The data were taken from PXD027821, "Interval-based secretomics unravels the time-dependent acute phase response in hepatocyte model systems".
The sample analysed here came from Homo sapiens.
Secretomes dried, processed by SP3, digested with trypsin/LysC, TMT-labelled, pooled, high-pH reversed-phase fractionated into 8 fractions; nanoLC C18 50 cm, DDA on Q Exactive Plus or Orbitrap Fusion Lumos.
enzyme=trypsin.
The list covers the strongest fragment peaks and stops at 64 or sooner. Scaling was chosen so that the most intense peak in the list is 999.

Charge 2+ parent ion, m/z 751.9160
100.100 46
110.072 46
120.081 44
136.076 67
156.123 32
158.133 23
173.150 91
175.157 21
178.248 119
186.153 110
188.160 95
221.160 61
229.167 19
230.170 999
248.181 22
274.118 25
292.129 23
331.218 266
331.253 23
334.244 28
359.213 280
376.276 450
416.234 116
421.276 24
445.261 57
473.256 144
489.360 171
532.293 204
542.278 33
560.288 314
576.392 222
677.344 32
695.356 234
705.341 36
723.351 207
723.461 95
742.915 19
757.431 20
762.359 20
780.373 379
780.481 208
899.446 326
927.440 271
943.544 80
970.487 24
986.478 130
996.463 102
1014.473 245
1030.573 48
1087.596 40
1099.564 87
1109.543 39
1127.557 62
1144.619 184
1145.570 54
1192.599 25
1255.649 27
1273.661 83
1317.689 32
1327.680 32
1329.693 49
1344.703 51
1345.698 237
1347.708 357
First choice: [+229.1629]-EGGSYGFSLK[+229.1629]
How sure: confident
Molecular formula: C63[13C]8H109N13[15N]2O20; Theoretical neutral mass: 1501.8182 Da; Error: -0.5 ppm; Bonds covered: 9 of 9; Measured neutral mass: 1501.817 Da; Stretches of unproven order: none
Interpreted peaks:
- cleaved tag, 230.170
- y(1), 376.276
- b(6), 780.373
- a(7), 899.446
- b(4), 560.288
- b(1), 359.213
- b(7), 927.440
- a(1), 331.218
- b(8), 1014.473
- a(5), 695.356
- y(3), 576.392
- y(5), 780.481
- b(5), 723.351
- a(4), 532.293
- y(9), 1144.619
- y(2), 489.360
- b(3), 473.256
- a(8), 986.478
- b(2), 416.234
- b(8)-H2O, 996.463
- y(4), 723.461
- a(9), 1099.564
- y(6), 943.544
- immonium Y, 136.076
- b(9), 1127.557
- a(3), 445.261
- y(7), 1030.573
- immonium F, 120.081
- y(8), 1087.596
- b(9)-H2O, 1109.543
- b(5)-H2O, 705.341
- b(4)-H2O, 542.278
- GFS-H2O internal, 274.118
- GFS internal, 292.129
- b(6)-H2O, 762.359
- p-H2O^2, 742.915